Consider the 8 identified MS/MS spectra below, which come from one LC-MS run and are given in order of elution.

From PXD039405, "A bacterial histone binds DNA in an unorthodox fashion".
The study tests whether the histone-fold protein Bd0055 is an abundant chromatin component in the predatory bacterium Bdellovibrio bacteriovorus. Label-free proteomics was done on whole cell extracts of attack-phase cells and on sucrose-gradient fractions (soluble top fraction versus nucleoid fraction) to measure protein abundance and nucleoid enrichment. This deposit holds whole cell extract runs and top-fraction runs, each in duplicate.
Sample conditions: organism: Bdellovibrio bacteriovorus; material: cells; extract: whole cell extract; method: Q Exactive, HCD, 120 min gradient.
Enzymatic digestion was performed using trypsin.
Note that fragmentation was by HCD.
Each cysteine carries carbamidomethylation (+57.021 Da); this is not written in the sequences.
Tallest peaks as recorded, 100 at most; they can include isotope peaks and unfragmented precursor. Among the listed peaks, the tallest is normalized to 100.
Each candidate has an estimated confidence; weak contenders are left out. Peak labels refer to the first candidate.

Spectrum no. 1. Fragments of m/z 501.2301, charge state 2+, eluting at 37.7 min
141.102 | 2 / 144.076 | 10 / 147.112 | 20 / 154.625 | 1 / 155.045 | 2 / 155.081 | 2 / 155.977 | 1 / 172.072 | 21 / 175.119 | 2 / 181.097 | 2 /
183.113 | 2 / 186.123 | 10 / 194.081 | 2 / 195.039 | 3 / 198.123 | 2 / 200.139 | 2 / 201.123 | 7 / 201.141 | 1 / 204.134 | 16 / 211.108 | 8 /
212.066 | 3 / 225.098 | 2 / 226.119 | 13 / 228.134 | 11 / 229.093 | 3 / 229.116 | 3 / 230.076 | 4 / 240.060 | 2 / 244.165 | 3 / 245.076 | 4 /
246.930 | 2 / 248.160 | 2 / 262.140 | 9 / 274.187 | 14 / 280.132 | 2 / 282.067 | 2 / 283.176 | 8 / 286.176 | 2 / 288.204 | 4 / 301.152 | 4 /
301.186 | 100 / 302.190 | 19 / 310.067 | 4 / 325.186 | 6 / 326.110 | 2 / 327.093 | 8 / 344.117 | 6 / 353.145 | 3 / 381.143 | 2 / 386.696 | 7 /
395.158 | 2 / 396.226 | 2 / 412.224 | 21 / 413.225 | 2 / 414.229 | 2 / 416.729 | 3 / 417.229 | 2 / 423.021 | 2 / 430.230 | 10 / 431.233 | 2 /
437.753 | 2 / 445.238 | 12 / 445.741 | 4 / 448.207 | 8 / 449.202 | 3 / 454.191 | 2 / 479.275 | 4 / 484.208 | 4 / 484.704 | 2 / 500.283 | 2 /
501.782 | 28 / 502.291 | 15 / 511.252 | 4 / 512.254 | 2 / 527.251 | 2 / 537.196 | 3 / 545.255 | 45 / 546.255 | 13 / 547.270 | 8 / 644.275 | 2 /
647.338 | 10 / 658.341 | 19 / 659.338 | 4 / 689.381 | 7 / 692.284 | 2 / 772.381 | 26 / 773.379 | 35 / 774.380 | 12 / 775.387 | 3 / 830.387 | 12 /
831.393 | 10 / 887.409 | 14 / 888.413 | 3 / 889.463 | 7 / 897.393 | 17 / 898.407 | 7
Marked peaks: y1 (147.112), y2 (204.134), y3 (301.186), y4 (430.230), y5 (545.255), y6 (658.341), y8 (830.387), y9 (887.409), b2 (172.072), b3 (229.093), b4 (344.117), y2-H2O (186.123), y3-H2O (283.176), b2-NH3 (155.045), b3-NH3 (212.066), b4-H2O (326.110), b4-NH3 (327.093), a2 (144.076), internal-PG (155.081), internal-DI-CO (201.123), internal-DI (229.116), internal-GGD (230.076), internal-DE (245.076), y3 iso1 (302.190), y4 iso1 (431.233), y5 iso1 (546.255), y8 iso1 (831.393), y9 iso1 (888.413)
Likeliest peptide: NGGDIDEPGK
Estimated confidence: 0.99
Probably mixed in: VQPQVADDK (2+), giving b2 (228.134), y2 (262.140), b3 (325.186), y4 (448.207), y5 (547.270), y7 (772.381)

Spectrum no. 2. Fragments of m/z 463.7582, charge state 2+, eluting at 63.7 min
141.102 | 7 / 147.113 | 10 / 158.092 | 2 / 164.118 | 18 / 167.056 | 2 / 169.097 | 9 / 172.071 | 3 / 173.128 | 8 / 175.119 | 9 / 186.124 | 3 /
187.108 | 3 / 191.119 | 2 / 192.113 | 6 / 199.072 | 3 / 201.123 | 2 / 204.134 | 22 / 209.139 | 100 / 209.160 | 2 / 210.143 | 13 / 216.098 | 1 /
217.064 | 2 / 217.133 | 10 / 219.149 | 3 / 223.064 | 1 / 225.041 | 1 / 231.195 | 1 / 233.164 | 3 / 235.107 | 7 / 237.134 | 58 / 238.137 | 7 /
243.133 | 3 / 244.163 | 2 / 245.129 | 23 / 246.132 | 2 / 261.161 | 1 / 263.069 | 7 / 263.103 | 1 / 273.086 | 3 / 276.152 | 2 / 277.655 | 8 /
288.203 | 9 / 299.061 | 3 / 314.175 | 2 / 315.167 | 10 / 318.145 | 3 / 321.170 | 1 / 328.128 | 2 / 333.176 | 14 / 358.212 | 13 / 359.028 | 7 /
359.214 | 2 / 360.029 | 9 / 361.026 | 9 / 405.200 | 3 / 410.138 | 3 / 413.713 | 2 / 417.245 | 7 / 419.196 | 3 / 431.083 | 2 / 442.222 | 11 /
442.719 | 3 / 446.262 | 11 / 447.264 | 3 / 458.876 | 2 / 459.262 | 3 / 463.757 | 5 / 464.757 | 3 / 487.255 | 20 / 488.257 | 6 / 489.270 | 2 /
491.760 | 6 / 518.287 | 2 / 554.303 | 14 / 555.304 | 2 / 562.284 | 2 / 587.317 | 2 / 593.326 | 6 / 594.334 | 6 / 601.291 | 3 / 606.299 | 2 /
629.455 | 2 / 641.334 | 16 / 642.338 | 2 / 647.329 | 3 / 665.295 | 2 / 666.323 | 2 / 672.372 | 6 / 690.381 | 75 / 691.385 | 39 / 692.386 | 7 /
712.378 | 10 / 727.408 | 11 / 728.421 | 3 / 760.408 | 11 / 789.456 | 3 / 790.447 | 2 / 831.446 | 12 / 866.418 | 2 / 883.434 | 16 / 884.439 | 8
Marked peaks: y1 (147.113), y2 (204.134), y3 (333.176), y4 (446.262), y5 (593.326), y6 (690.381), y7 (789.456), b2 (237.134), y2-H2O (186.124), y2-NH3 (187.108), y3-H2O (315.167), y6-H2O (672.372), a2 (209.139), precursor^2 (463.757), internal-PF-CO (217.133), internal-FL-CO (233.164), internal-LE (243.133), internal-PF (245.129), internal-FL (261.161), internal-PFL (358.212), internal-PFLE (487.255), a2 iso1 (210.143), b2 iso1 (238.137), internal-PF iso1 (246.132), internal-PFL iso1 (359.214), y4 iso1 (447.264), internal-PFLE iso1 (488.257), y6 iso1 (691.385), y6 iso2 (692.386)
Likeliest peptide: HVPFLEGK
Estimated confidence: 0.99

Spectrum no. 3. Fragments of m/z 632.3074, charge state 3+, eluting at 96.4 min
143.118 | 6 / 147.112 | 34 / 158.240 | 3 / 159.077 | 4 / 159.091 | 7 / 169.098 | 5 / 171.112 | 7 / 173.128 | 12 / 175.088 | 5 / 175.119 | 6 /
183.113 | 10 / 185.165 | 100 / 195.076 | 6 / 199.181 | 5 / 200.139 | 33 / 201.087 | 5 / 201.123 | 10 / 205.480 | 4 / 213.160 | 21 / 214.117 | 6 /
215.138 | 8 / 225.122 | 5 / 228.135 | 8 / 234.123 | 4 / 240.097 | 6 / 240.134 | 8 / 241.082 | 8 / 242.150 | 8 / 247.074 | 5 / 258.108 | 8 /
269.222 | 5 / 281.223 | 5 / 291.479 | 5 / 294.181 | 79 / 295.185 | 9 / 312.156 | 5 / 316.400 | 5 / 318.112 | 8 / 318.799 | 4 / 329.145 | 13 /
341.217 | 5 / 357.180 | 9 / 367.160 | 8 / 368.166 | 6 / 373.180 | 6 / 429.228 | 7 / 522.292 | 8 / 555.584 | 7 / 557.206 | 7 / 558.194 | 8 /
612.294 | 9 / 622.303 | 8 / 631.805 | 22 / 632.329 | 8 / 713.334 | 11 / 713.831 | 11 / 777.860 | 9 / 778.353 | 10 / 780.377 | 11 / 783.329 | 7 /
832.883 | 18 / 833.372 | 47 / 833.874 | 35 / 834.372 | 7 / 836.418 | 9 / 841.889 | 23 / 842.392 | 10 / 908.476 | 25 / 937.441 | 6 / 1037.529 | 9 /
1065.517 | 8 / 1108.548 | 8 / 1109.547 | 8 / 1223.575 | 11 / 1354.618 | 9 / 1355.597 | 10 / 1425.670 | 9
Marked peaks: y1 (147.112), y2 (294.181), y4 (522.292), y6 (780.377), y7 (908.476), y8 (1037.529), y9 (1108.548), y10 (1223.575), y10^2 (612.294), y11 (1354.618), y12 (1425.670), y12^2 (713.334), y13^2 (777.860), y14^2 (841.889), b2 (213.160), b3 (341.217), y14-H2O^2 (832.883), y14-NH3^2 (833.372), b12-H2O (1355.597), a2 (185.165), internal-EA (201.087), internal-QE-H2O (240.097), internal-IQ (242.150), internal-MD (247.074), internal-QE (258.108), internal-AMD (318.112), internal-QEA (329.145), y2 iso1 (295.185), y12^2 iso1 (713.831), y14-NH3^2 iso1 (833.874), y14-NH3^2 iso2 (834.372), y14^2 iso1 (842.392), y9 iso1 (1109.547)
Likeliest peptide: VIQEAMDAEKEELDFK
Estimated confidence: 0.99

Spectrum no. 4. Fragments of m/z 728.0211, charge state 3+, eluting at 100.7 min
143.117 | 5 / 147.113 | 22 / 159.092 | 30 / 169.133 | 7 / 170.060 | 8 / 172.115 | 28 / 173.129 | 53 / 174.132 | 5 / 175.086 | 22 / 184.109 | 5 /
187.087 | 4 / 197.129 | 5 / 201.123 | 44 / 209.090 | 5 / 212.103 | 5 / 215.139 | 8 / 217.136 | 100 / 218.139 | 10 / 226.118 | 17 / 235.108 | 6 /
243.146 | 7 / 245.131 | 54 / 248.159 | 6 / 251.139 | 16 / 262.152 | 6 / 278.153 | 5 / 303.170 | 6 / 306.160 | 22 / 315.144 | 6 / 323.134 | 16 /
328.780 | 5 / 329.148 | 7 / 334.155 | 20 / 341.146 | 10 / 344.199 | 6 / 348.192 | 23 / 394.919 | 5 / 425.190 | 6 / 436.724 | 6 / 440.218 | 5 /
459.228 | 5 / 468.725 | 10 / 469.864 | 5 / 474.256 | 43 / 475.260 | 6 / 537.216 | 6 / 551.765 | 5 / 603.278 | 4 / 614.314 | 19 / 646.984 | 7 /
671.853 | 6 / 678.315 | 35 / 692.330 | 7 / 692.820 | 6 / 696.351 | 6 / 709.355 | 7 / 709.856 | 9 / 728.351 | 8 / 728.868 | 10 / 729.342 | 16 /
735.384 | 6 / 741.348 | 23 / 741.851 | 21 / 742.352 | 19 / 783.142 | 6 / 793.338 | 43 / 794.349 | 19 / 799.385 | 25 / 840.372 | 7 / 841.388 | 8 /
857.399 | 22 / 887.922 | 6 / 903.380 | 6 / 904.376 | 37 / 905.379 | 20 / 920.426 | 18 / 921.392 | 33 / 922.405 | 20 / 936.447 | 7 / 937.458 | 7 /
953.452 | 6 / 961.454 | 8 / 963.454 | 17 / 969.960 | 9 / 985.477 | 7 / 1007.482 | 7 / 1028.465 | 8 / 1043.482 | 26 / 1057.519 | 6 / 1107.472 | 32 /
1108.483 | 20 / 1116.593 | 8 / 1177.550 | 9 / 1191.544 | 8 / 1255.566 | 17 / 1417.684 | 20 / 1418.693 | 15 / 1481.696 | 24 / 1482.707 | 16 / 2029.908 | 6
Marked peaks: y1 (147.113), y2 (278.153), y3 (425.190), y6 (799.385), y7 (936.447), y7^2 (468.725), y8 (1007.482), y11^2 (692.820), y12 (1481.696), y12^2 (741.348), b2 (245.131), b3 (344.199), b4 (459.228), b12^2 (692.330), y6-CH4SO (735.384), y7-CH4SO^2 (436.724), y12-CH4SO (1417.684), y12-CH4SO^2 (709.355), a2 (217.136), internal-VDN (329.148), a2 iso1 (218.139), y12-CH4SO^2 iso1 (709.856), y12^2 iso1 (741.851), y12^2 iso2 (742.352), y7 iso1 (937.458), y12-CH4SO iso1 (1418.693), y12 iso1 (1482.707)
Likeliest peptide: MLVDNKPFTEAHFNLM[+15.9949]MK
Estimated confidence: 0.95

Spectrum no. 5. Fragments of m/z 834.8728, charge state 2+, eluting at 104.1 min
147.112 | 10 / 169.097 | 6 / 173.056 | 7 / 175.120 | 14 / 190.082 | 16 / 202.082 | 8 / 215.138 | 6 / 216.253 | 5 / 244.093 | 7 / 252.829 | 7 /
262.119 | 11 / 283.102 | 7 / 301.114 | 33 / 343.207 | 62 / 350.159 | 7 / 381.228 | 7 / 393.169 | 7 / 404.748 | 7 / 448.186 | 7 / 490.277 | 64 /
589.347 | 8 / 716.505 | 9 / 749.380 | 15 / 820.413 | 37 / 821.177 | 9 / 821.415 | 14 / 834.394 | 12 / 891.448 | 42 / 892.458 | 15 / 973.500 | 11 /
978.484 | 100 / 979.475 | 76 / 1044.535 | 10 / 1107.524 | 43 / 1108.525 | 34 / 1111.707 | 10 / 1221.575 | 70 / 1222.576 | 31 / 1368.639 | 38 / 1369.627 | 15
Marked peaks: y1 (175.120), y3 (343.207), y4 (490.277), y5 (589.347), y6 (749.380), y7 (820.413), y8 (891.448), y9 (978.484), y10 (1107.524), y11 (1221.575), y12 (1368.639), b2 (173.056), b3 (301.114), b4 (448.186), b3-H2O (283.102), internal-PA (169.097), internal-NE (244.093), internal-FN (262.119), y7 iso1 (821.415), y8 iso1 (892.458), y10 iso1 (1108.525), y11 iso1 (1222.576)
Likeliest peptide: DGQFNESAACVFPAR
Estimated confidence: 0.99

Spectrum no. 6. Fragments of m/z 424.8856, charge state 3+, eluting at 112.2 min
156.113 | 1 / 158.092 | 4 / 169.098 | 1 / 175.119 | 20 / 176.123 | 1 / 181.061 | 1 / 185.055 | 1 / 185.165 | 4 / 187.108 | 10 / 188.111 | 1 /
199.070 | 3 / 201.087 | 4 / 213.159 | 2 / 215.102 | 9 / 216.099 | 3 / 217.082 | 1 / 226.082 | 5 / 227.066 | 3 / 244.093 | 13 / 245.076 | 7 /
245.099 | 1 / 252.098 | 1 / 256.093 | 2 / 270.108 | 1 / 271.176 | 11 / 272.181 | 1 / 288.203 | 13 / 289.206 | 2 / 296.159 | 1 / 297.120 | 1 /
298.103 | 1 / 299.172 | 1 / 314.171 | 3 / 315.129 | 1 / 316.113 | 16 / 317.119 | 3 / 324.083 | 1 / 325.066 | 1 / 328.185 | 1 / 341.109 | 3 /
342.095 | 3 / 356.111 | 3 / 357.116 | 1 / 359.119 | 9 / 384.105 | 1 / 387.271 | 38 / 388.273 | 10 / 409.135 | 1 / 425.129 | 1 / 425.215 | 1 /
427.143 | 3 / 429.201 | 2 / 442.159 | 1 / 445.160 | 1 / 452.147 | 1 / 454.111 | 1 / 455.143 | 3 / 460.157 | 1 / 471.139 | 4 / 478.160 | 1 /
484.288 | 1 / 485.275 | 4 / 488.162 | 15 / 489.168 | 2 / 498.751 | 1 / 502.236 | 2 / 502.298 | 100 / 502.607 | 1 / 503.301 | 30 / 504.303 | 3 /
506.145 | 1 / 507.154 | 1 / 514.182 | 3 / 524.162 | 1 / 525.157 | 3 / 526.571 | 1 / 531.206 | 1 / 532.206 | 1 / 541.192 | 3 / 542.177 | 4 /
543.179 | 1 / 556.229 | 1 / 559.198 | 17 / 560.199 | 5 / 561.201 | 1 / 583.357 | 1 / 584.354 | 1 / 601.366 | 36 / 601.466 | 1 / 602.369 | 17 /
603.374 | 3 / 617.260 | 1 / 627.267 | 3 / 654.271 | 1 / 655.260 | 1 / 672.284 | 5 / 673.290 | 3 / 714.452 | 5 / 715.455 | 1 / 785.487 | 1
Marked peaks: y1 (175.119), y2 (288.203), y3 (387.271), y4 (502.298), y5 (601.366), y6 (714.452), y7 (785.487), b2 (244.093), b3 (359.119), b4 (488.162), b5 (559.198), b6 (672.284), y1-NH3 (158.092), y2-NH3 (271.176), y4-H2O (484.288), y4-NH3 (485.275), y5-H2O (583.357), b2-H2O (226.082), b2-NH3 (227.066), b3-H2O (341.109), b3-NH3 (342.095), b4-NH3 (471.139), b5-H2O (541.192), b5-NH3 (542.177), b6-H2O (654.271), b6-NH3 (655.260), a2 (216.099), a5 (531.206), internal-LV-CO (185.165), internal-VD-CO (187.108), internal-EA (201.087), internal-LV (213.159), internal-VD (215.102), internal-ED-CO (217.082), internal-ED (245.076), internal-EAL-H2O (296.159), internal-DEA-H2O (298.103), internal-EAL (314.171), internal-DEA (316.113), internal-LVD (328.185), y1 iso1 (176.123), internal-VD-CO iso1 (188.111), b2 iso1 (245.099), y2-NH3 iso1 (272.181), y2 iso1 (289.206), internal-DEA iso1 (317.119), y3 iso1 (388.273), b4 iso1 (489.168), y4 iso1 (503.301), y4 iso2 (504.303), b5-NH3 iso1 (543.179), b5 iso1 (560.199), b5 iso2 (561.201), y5 iso1 (602.369), y5 iso2 (603.374), b6 iso1 (673.290), y6 iso1 (715.455)
Likeliest peptide: NEDEALVDVLR
Estimated confidence: 0.99

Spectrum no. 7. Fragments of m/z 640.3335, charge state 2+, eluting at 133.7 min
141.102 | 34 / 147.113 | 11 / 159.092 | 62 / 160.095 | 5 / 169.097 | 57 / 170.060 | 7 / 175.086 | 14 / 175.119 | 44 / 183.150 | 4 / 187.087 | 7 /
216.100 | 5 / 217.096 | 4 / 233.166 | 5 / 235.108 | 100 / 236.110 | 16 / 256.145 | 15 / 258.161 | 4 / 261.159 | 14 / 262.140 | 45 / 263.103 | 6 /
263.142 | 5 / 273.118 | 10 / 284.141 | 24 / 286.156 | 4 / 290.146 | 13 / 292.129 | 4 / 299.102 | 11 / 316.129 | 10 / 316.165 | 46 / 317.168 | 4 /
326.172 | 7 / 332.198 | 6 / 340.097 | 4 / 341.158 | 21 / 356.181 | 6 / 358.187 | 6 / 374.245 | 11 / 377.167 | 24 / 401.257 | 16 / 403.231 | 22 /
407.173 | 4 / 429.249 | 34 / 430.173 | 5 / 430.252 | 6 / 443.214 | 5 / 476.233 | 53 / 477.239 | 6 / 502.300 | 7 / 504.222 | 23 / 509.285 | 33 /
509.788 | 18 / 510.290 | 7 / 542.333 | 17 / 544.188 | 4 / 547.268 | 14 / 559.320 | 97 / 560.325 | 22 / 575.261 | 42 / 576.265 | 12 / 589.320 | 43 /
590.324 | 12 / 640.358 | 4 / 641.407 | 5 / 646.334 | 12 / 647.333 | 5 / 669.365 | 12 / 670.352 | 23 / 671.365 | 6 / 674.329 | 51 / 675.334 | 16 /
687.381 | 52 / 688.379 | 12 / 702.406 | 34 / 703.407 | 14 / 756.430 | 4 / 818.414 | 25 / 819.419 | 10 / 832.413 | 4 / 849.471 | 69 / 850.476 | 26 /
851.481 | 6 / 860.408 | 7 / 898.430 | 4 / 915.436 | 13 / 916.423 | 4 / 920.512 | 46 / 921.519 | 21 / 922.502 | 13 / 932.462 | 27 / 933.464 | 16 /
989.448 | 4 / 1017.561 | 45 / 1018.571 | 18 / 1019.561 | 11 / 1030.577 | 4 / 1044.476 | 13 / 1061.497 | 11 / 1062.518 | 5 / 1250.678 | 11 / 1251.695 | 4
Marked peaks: y1 (147.113), y2 (262.140), y3 (377.167), y4 (476.233), y5 (589.320), y6 (702.406), y7 (849.471), y8 (920.512), y9 (1017.561), y9^2 (509.285), b2 (263.103), y5-H2O^2 (286.156), a2 (235.108), internal-FPA (316.165), internal-AFI (332.198), internal-FII (374.245), internal-PAFI (429.249), internal-IVDD (443.214), internal-PAFII (542.333), a2 iso1 (236.110), y2 iso1 (263.142), internal-FPA iso1 (317.168), internal-PAFI iso1 (430.252), y4 iso1 (477.239), y9^2 iso1 (509.788), y9^2 iso2 (510.290), y5 iso1 (590.324), y6 iso1 (703.407), y7 iso1 (850.476), y7 iso2 (851.481), y8 iso1 (921.519), y9 iso1 (1018.571)
Likeliest peptide: DFPAFIIVDDK
Estimated confidence: 0.98

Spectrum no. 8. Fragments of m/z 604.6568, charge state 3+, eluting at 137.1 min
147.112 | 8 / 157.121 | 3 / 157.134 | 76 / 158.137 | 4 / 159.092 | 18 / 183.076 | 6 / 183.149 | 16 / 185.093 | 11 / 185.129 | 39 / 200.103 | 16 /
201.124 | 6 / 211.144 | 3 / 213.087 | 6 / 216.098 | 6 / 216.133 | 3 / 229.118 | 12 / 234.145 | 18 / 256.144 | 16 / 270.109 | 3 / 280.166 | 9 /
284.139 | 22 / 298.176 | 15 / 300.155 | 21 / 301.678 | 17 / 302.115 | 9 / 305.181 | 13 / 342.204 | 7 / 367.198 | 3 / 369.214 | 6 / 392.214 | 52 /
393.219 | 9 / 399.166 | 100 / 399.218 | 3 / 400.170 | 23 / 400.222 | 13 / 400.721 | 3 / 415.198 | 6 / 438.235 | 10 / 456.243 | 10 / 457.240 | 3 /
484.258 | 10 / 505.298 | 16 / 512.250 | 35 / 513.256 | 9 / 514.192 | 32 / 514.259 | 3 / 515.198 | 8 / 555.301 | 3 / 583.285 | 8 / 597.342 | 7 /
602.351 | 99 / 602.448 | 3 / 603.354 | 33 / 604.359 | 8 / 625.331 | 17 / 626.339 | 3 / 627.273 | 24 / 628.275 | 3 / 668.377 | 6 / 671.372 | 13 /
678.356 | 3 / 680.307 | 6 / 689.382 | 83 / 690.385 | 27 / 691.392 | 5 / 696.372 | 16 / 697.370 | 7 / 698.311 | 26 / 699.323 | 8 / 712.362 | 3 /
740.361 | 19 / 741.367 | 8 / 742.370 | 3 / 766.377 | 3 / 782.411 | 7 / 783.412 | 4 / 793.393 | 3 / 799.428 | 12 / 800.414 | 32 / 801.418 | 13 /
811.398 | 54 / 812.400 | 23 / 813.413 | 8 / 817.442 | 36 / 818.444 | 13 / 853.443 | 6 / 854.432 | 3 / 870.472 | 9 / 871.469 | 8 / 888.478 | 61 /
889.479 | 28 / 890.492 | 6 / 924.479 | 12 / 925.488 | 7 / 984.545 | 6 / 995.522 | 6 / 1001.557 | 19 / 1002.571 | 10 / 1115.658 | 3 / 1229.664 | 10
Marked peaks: y1 (147.112), y2 (234.145), y3 (305.181), y4 (392.214), y5 (505.298), y6 (602.351), y6^2 (301.678), y7 (689.382), y8 (817.442), y9 (888.478), y10 (1001.557), y12 (1229.664), b2 (185.129), b3 (300.155), b5 (583.285), b6 (698.311), b7 (811.398), b8 (924.479), b9 (995.522), y2-H2O (216.133), y7-H2O (671.372), y8-H2O (799.428), y8-NH3 (800.414), y8-H2O^2 (400.222), y9-H2O (870.472), b6-H2O (680.307), b7-H2O (793.393), a2 (157.134), internal-PI-CO (183.149), internal-SP (185.093), internal-AQ (200.103), internal-IS (201.124), internal-PI (211.144), internal-DP (213.087), internal-QS (216.098), internal-LD (229.118), internal-PW-CO (256.144), internal-SPI-H2O (280.166), internal-PW (284.139), internal-SPI (298.176), internal-WD (302.115), internal-DLL (342.204), internal-PISA (369.214), internal-DPW (399.166), internal-WDL (415.198), internal-PISAS (456.243), internal-LDPW (512.250), internal-DPWD (514.192), internal-PWDLL (625.331), internal-PWDLLA (696.372), immonium W (159.092), a2 iso1 (158.137), y4 iso1 (393.219), internal-DPW iso1 (400.170), y8-H2O^2 iso1 (400.721), internal-LDPW iso1 (513.256), internal-LDPW iso2 (514.259), internal-DPWD iso1 (515.198), y6 iso1 (603.354), y6 iso2 (604.359), internal-PWDLL iso1 (626.339), y7 iso1 (690.385), y7 iso2 (691.392), internal-PWDLLA iso1 (697.370), y8-NH3 iso1 (801.418), b7 iso1 (812.400), y8 iso1 (818.444), y9-H2O iso1 (871.469), y9 iso1 (889.479), b8 iso1 (925.488)
Likeliest peptide: ALDPWDLLAQSPISASK
Estimated confidence: 0.99